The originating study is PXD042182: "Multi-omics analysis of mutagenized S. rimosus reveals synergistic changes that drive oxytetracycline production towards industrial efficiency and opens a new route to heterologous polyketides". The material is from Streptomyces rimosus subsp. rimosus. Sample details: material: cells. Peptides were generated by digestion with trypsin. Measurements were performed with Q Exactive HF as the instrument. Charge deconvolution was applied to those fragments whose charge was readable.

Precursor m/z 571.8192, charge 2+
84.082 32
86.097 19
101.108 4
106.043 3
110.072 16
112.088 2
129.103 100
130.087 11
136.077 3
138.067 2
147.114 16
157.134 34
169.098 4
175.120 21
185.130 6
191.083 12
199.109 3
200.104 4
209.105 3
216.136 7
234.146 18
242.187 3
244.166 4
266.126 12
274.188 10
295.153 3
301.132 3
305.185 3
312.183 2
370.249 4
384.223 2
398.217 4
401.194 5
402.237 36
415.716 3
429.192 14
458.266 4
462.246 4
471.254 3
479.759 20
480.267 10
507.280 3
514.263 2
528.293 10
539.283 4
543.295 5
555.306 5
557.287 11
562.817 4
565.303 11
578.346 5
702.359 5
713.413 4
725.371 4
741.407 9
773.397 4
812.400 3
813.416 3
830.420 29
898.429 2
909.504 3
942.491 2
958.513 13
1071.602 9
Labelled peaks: 129.103 [y1-H2O], 402.237 [y4], 157.134 [a2], 84.082 [imm(K-NH3)], 830.420 [y8], 479.759 [y9^2+], 86.097 [imm(L/I)], 234.146 [y2], 110.072 [imm(H)], 147.114 [y1], 429.192 [int GAHY], 958.513 [y9], 266.126 [int GAH], 130.087 [y1-NH3], 565.303 [y5], 1071.602 [y10], 741.407 [b7], 216.136 [y2-H2O], 185.130 [b2], 578.346 [b6], 702.359 [y6], 562.817 [p-H2O^2+], 773.397 [y7], 101.108 [imm(K)], 370.249 [b4], 169.098 [int PA], 713.413 [a7], 136.077 [imm(Y)], 242.187 [int LK], 471.254 [y9-NH3^2+], 305.185 [y3], 909.504 [b9], 812.400 [y8-H2O], 301.132 [int HY], 415.716 [y8^2+], 209.105 [int AH], 384.223 [y4-H2O]
Peptide call: ALKGAHYPASK (99%)
Precursor mass error: -0.5 ppm; Matched intensity: 77%; Bond coverage: 10 of 10; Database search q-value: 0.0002; Protein match: DUF2795 domain-containing protein (SRIMR7_08380, A0ABY3YW40); Position in protein: 12-22; Order taken from the database: none